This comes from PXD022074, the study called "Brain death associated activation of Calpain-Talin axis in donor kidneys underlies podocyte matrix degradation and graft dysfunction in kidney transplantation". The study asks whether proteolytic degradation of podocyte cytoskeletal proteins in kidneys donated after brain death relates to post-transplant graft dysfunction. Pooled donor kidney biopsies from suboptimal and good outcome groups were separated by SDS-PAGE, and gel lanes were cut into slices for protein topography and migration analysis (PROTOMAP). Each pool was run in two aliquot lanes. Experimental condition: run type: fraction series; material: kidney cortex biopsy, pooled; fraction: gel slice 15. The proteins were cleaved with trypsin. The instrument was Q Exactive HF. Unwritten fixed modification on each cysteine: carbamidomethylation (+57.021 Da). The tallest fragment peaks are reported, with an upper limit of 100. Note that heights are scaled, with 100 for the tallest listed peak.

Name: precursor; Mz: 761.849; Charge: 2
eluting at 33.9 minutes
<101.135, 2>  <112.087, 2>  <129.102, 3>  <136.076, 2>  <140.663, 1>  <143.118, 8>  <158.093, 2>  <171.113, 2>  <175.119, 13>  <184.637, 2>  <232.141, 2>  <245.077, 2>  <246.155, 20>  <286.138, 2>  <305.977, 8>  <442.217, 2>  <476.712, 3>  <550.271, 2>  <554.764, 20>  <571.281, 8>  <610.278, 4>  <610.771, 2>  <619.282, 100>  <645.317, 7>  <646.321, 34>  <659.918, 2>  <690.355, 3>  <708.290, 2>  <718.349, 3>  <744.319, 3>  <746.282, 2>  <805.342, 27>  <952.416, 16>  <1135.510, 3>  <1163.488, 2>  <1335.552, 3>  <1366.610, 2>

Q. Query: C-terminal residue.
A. Arginine, i.e. R.

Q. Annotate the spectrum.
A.
175.12 y1
232.14 y2
708.29 y6
805.34 y7
952.42 y8
476.71 y8++
554.76 y9++
619.28 y10++
171.11 b2
286.14 b3
571.28 b5
718.35 b6
1163.49 b10
158.09 y1-NH3
610.28 y10-H2O++
610.77 y10-NH3++
1335.55 y11-NH3
143.12 a2
690.36 a6
245.08 int(DE)
112.09 immonium R-NH3

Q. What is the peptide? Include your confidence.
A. {"AVDERFPGCMQGR": "confident"}